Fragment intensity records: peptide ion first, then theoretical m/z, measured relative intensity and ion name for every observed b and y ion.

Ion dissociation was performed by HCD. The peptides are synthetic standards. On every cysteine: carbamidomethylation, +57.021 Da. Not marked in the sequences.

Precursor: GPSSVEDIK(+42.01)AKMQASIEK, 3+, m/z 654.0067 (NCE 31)
147.11	360	y1
155.08	340	b2
242.11	90	b3
276.16	40	y2
389.24	70	y3
547.31	50	y5
588.33	260	y10++
644.87	280	y11++
702.38	280	y12++
766.90	659	y13++
806.41	160	y7
816.44	420	y14++
859.95	849	y15++
903.47	999	y16++
934.50	160	y8
1005.54	260	y9
1175.65	160	y10
1288.73	50	y11

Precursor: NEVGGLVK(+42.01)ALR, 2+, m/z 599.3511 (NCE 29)
175.12	60	y1
244.09	559	b2
288.20	30	y2
314.71	10	y5++
343.16	250	b3
359.24	70	y3
400.18	20	b4
477.81	40	y9++
529.35	140	y4
570.29	20	b6
628.41	180	y5
741.50	50	y6
798.52	180	y7
855.54	999	y8
954.61	509	y9

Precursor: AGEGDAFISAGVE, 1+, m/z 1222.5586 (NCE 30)
258.11	90	b3
375.19	150	y4
430.16	390	b5
501.19	370	b6
648.26	999	b7
761.35	320	b8
848.38	140	b9
919.42	120	b10
976.44	150	b11

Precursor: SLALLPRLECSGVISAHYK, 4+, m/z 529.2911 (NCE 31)
147.11	30	y1
201.12	440	b2
272.16	210	b3
303.16	20	y5++
310.18	90	y2
359.70	140	y6++
385.24	60	b4
409.23	50	y7++
437.74	20	y8++
447.24	120	y3
498.33	20	b5
518.27	90	y4
539.61	50	y14+++
577.31	70	y15+++
605.30	460	y5
638.68	20	y17+++
718.39	490	y6
760.39	30	y13++
808.91	999	y14++
817.46	60	y7
865.46	340	y15++
874.48	90	y8
922.00	40	y16++
961.51	50	y9
984.52	20	b18++

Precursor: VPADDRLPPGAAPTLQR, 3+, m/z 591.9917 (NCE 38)
175.12	250	y1
197.13	110	b2
268.17	10	b3
303.18	60	y2
307.68	300	y5++
383.19	230	b4
384.21	20	b7++
416.26	160	y3
432.73	20	b8++
455.76	80	y9++
504.29	240	y10++
509.77	10	b10++
517.31	340	y4
614.36	999	y5
638.88	260	y12++
654.32	70	b6
685.40	180	y6
696.39	609	y13++
753.90	290	y14++
756.44	120	y7
767.40	70	b7
789.42	719	y15++
813.46	290	y8
837.95	430	y16++
910.51	460	y9
1007.56	380	y10
1018.53	20	b10
1089.57	10	b11
1120.65	80	y11
1160.61	10	b12

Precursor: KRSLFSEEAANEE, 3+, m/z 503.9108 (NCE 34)
148.06	999	y1
277.10	60	y2
285.20	10	b2
316.70	10	b5++
360.21	20	b6++
372.24	10	b3
424.73	100	b7++
485.32	50	b4
489.26	410	b8++
524.77	659	b9++
560.29	260	b10++
617.31	230	b11++
632.39	90	b5
681.84	80	b12++
719.42	30	b6
848.46	80	b7
977.51	80	b8
1048.54	50	b9
1119.58	50	b10
1233.62	10	b11

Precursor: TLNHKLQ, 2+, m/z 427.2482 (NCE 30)
147.08	999	y1
215.14	340	b2
260.16	110	y2
263.16	30	y4++
320.18	380	y5++
376.72	290	y6++
388.26	240	y3
525.31	300	y4
594.34	120	b5
639.36	589	y5
707.42	170	b6

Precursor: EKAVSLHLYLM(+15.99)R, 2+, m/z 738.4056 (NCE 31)
175.12	305	y1
258.14	458	b2
322.15	69	y2
329.18	694	b3
424.73	125	y6++
428.25	347	b4
435.24	125	y3
481.27	28	y7++
515.28	69	b5
524.78	180	y8++
574.32	291	y9++
577.83	361	b10++
598.30	458	y4
609.84	680	y10++
628.37	139	b6
673.88	264	y11++
711.39	513	y5
765.43	194	b7
848.44	833	y6
878.51	180	b8
961.53	347	y7
1041.57	69	b9
1048.56	999	y8
1147.63	291	y9
1154.66	569	b10
1218.67	347	y10